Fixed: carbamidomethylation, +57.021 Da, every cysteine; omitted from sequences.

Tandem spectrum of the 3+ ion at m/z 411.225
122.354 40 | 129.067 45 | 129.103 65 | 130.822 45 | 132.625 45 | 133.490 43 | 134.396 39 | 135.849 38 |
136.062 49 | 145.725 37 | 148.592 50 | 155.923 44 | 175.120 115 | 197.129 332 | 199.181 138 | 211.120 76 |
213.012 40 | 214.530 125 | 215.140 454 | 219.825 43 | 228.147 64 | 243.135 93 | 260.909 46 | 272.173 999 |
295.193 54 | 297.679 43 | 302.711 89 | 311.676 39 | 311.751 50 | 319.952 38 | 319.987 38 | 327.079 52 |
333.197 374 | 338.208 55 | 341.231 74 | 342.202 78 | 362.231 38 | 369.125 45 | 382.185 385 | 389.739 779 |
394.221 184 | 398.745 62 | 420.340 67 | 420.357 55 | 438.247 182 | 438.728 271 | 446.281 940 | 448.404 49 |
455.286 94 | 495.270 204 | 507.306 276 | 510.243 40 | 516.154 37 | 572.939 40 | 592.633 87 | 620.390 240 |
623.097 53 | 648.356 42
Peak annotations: 175.120 [y1], 272.173 [y2], 382.185 [y6^2], 438.728 [y7^2], 495.270 [y8^2], 243.135 [b2], 438.247 [y4-H3PO4], 297.679 [y5-H3PO4^2], 333.197 [y6-H3PO4^2], 389.739 [y7-H3PO4^2], 446.281 [y8-H3PO4^2], 338.208 [b3-H2O], 215.140 [a2], 228.147 [int(AR)], 341.231 [int(LAR)]
ID: ELLLARPS[+79.9663]PR 99%
Intensity explained: 61%
Cleavages seen: 5 of 9
From protein: Transmembrane protein 179 (TMEM179, Q6ZVK1)
Protein positions: 213-222
Taxon: Homo sapiens
Precursor neutral mass: 1230.653 Da
Order not fixed by the main ion series: E1-L2, A5-S8

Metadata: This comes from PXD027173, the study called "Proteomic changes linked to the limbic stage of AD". The specimen is from Homo sapiens. The sample: material: brain tissue, perirhinal cortex; clinical group: Alzheimer's disease (Braak stage III-IV); extract: Fe(III)-IMAC phosphopeptide enrichment. Proteins were proteolysed with trypsin. Acquired on Q Exactive HF with HCD.